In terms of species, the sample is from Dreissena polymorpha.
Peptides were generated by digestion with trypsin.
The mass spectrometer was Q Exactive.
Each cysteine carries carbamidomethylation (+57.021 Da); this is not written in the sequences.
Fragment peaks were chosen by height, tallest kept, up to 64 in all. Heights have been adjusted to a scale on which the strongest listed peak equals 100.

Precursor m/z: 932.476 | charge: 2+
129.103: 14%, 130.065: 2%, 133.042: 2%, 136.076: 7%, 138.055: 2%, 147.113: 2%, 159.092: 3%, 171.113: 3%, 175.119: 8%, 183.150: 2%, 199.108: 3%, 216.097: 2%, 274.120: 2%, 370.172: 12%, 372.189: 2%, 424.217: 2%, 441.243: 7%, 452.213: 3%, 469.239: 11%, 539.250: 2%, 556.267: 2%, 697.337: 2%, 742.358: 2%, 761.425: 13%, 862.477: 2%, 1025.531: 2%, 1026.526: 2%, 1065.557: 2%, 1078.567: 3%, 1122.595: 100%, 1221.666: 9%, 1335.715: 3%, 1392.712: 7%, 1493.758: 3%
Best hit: WSPTGNVPYTPGGLVYR
Confidence: 0.99
Other candidates: none
Modified residues: none
Monoisotopic mass: 1862.9315 Da
Share of listed intensity explained: 80%
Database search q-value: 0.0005
Protein match: Endoglucanase (DPMN_065642, A0A9D3YWV0)
Organism: Dreissena polymorpha
Neutral mass: 1862.937 Da
Fragment assignments: imm(Y) 136.076; imm(W) 159.092; int(GL) 171.113; y1 175.119; int(PT) 199.108; b2 274.120; int(PTGN) 370.172; int(TGNV) 372.189; int(PTGNV) 469.239; b7 742.358; y7 761.425; y8 862.477; y9 1025.531; y9 M+1 1026.526; y10 1122.595; y11 1221.666; y12 1335.715; y13 1392.712; y14 1493.758